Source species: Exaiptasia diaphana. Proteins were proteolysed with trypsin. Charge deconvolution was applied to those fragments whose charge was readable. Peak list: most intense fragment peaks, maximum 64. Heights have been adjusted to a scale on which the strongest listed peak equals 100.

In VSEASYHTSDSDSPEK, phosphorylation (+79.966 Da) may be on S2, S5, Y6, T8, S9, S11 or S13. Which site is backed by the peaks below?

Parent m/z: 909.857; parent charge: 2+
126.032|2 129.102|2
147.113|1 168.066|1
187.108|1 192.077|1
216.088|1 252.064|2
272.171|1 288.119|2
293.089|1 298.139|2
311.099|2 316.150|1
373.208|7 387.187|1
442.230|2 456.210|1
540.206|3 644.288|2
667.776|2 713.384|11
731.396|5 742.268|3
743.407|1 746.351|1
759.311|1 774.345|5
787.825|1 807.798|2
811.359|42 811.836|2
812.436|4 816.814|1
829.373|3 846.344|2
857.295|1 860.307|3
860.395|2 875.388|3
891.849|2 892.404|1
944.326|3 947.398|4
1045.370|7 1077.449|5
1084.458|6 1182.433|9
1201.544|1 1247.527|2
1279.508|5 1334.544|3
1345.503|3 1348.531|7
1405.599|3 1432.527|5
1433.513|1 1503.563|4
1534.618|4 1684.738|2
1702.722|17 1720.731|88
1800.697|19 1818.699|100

Answer: S13 (VSEASYHTSDSDS[+79.9663]PEK). y4 at 540.206 and b12 at 1279.508 will fit S13 but will not fit S11. Judged by y4 at 540.206, b10 at 1077.449 and b12 at 1279.508, the fit is to S13 and not to S9. S13, not T8, is consistent with y8 at 944.326, b10 at 1077.449 and b12 at 1279.508.

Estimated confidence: 99%
Peak assignments: {"129.102": "y1-H2O", "147.113": "y1", "187.108": "b2", "288.119": "int(SEA)", "298.139": "b3-H2O", "316.150": "b3", "373.208": "y3", "387.187": "b4", "442.230": "y4-H3PO4", "456.210": "b5-H2O", "540.206": "y4", "644.288": "y6-H3PO4", "667.776": "y12-H3PO4++", "742.268": "y6", "746.351": "a7", "759.311": "y7-H3PO4", "774.345": "b7", "807.798": "y14-H2O++", "816.814": "y14++", "846.344": "y8-H3PO4", "857.295": "y7", "875.388": "b8", "944.326": "y8", "947.398": "y9-H3PO4", "1045.370": "y9", "1077.449": "b10", "1084.458": "y10-H3PO4", "1182.433": "y10", "1247.527": "y11-H3PO4", "1279.508": "b12", "1334.544": "y12-H3PO4", "1345.503": "y11", "1348.531": "b13-H3PO4", "1405.599": "y13-H3PO4", "1432.527": "y12", "1433.513": "y12 isotope", "1503.563": "y13", "1534.618": "y14-H3PO4", "1818.699": "parent"}